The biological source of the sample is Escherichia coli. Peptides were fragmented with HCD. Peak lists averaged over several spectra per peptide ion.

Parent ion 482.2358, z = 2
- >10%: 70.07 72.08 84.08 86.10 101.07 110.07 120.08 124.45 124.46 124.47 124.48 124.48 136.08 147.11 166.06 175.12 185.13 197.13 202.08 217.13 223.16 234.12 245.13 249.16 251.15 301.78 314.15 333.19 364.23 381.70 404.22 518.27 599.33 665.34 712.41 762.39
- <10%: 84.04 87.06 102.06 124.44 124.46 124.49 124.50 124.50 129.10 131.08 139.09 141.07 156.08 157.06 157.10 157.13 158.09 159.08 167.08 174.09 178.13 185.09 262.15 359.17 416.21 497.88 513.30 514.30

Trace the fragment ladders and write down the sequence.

The precursor appears at m/z 482.2358 with charge 2+; its neutral mass is 962.457 Da.

Take water plus a proton (19.018) as the start and read the y series from the C-terminus:
y1 175.12: +156.10 = R
y2 262.15: +87.03 = S
y3 333.19: +71.04 = A
y4 404.22: +71.03 = A
y5 518.27: +114.05 = N
y6 665.34: +147.07 = F
y7 762.39: +97.05 = P
Last y -> MH+ (whole peptide): 201.07 = perhaps N + S (order unknown)

Sequence with mass gaps: {201.07}PFNAASR.

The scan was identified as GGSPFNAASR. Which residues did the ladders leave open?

The gap of 201.07 is GGS, calculated 201.075.
The whole peptide comes to 962.457 Da, against 962.457 measured.

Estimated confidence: almost certain, 99%
What each peak is: imm(P) = 70.07, a2 = 87.06, imm(F) = 120.08, y1-NH3 = 158.09, a3 = 174.09, y1 = 175.12, b3 = 202.08, y2 = 262.15, y3 = 333.19, internal PFN = 359.17, y7²⁺ = 381.70, y4 = 404.22, y8-H2O²⁺ = 416.21, y5 = 518.27, y6 = 665.34, y7 = 762.39